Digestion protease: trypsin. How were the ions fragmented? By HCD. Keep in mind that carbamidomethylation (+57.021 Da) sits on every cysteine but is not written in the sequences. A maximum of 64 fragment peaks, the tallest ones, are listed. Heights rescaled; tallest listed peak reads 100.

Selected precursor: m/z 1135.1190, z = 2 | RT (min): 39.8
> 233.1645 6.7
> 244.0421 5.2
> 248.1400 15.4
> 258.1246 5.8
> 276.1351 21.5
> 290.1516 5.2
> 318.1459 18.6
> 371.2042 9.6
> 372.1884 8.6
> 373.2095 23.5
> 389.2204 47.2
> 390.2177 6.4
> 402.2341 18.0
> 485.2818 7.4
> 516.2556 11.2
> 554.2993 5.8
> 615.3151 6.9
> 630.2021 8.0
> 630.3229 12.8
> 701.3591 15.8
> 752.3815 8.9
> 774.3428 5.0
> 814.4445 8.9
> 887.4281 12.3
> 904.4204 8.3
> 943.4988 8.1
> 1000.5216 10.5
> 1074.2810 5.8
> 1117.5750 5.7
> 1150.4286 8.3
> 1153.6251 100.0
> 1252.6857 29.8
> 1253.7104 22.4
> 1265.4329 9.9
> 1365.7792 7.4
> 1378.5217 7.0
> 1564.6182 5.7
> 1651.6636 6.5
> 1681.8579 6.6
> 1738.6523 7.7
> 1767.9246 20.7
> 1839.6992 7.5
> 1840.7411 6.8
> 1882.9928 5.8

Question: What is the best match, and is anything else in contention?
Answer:
- QFLISSNNIVPLELANNPASK (prob. 0.99)

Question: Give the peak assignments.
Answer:
| m/z | ion |
|---|---|
| 402.2341 | y_4 |
| 630.3229 | y_6 |
| 701.3591 | y_7 |
| 814.4445 | y_8 |
| 1153.6251 | y_11 |
| 1252.6857 | y_12 |
| 1365.7792 | y_13 |
| 1767.9246 | y_17 |
| 276.1351 | b_2 |
| 389.2204 | b_3 |
| 258.1246 | b_2-H2O |
| 485.2818 | b_4-NH3 |
| 887.4281 | b_8-NH3 |
| 1000.5216 | b_9-NH3 |
| 248.1400 | a_2 |

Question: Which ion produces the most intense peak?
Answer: That's y_11 at m/z 1153.6251, in other words the last 11 residues (PLELANNPASK), charge 1+.

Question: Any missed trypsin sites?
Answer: The peptide contains none.